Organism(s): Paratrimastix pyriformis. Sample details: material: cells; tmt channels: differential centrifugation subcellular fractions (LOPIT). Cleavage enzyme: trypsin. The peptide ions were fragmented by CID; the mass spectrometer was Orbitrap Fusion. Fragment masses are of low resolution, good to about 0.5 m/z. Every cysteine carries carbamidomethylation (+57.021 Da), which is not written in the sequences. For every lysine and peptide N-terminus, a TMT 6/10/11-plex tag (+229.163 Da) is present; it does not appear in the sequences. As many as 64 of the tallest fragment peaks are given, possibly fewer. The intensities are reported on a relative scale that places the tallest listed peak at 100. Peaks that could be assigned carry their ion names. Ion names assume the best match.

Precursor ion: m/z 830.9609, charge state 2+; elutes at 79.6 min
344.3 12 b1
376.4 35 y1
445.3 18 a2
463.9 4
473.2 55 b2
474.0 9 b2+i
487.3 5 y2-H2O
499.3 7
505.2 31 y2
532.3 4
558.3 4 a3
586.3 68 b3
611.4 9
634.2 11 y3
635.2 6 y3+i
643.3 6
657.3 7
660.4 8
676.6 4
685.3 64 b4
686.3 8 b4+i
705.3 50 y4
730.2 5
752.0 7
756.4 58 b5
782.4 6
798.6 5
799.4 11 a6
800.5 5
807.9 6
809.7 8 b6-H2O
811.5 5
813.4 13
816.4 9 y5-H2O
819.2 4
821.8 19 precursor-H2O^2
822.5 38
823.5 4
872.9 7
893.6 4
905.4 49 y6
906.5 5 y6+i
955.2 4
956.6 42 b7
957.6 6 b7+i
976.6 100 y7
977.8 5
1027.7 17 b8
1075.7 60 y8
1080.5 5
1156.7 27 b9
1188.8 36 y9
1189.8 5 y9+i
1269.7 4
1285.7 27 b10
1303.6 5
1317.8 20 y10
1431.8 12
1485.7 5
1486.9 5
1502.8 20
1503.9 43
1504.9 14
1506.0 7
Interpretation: NELVAAEAEEK 99%
PTMs: only the fixed ones
Formula: C66[13C]8H123N15[15N]2O25
Calculated mass: 1659.9085 Da
Error: -0.8 ppm
Bond coverage: 9 of 10
From protein: Meiosis-specific nuclear structural protein 1 (PAPYR_3544, A0ABQ8UR29)
Residues: 316-326
Protein's organism: Paratrimastix pyriformis
Precursor neutral mass: 1659.907 Da
Order taken from the database: A6-E7